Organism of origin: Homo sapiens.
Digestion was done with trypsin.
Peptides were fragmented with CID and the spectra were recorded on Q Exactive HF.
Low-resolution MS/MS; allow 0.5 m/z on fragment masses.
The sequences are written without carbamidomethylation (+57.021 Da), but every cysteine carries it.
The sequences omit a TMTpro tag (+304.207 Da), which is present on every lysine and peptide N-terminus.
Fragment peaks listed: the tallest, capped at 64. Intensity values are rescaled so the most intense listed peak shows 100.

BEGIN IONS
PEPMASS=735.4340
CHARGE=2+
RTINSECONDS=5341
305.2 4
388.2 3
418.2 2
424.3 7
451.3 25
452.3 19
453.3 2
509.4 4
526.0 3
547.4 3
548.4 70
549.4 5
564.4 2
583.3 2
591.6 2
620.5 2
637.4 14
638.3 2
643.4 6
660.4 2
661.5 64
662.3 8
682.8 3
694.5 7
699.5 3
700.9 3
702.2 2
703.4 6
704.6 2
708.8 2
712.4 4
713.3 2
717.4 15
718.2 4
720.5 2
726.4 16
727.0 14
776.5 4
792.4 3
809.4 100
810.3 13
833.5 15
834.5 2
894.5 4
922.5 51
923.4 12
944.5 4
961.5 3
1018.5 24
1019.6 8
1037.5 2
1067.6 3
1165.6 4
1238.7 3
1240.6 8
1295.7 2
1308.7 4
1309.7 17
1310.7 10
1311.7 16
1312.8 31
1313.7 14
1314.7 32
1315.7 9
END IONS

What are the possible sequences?
FGQGDLPK (99%)

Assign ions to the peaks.
424.3 (a1+), 451.3 (y1+), 452.3 (b1+), 453.3 (b1+ 13C), 509.4 (b2+), 548.4 (y2+), 549.4 (y2+ 13C), 620.5 (b3-NH3+), 637.4 (b3+), 638.3 (b3+ 13C), 643.4 (y3-H2O+), 661.5 (y3+), 662.3 (y3+ 13C), 694.5 (b4+), 726.4 (p-H2O++), 776.5 (y4+), 792.4 (b5-NH3+), 809.4 (b5+), 810.3 (b5+ 13C), 833.5 (y5+), 834.5 (y5+ 13C), 894.5 (a6+), 922.5 (b6+), 923.4 (b6+ 13C), 944.5 (y6-NH3+), 961.5 (y6+), 1018.5 (y7+), 1019.6 (b7+)